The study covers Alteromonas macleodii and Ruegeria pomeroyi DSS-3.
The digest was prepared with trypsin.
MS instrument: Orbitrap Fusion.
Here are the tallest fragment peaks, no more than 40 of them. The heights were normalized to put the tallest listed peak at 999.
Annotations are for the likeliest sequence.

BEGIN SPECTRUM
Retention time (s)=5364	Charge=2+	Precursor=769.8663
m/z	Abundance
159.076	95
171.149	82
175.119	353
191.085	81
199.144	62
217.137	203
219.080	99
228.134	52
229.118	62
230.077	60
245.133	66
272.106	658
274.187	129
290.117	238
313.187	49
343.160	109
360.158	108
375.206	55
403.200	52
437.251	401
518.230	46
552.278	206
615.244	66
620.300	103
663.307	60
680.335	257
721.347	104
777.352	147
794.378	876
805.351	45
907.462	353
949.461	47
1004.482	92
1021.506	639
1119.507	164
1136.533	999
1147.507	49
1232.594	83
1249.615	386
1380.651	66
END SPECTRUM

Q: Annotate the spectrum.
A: 159.08 is b2, 175.12 is y1, 191.09 is int(SM-CO), 217.14 is int(ML-CO), 219.08 is int(SM), 228.13 is int(NL), 229.12 is int(LD), 230.08 is int(DN), 245.13 is int(ML), 272.11 is b3-H2O, 274.19 is y2, 290.12 is b3, 343.16 is int(LDN), 360.16 is int(MLD), 375.21 is a4, 403.20 is b4, 437.25 is y3, 518.23 is b5, 552.28 is y4, 615.24 is b6-NH3, 663.31 is y5-NH3, 680.34 is y5, 777.35 is y6-NH3, 794.38 is y6, 907.46 is y7, 1004.48 is y8-NH3, 1021.51 is y8, 1119.51 is y9-NH3, 1136.53 is y9, 1232.59 is y10-NH3, 1249.62 is y10, 1380.65 is y11

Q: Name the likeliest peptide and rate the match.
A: ASMLDNLNQDYVR (confidence 99%)
Looks chimeric with: VVNPIMTETVGGSADLTGSNNTK (3+), giving 199.14 is b2, 313.19 is b3, 620.30 is y6, 721.35 is y7, 949.46 is y9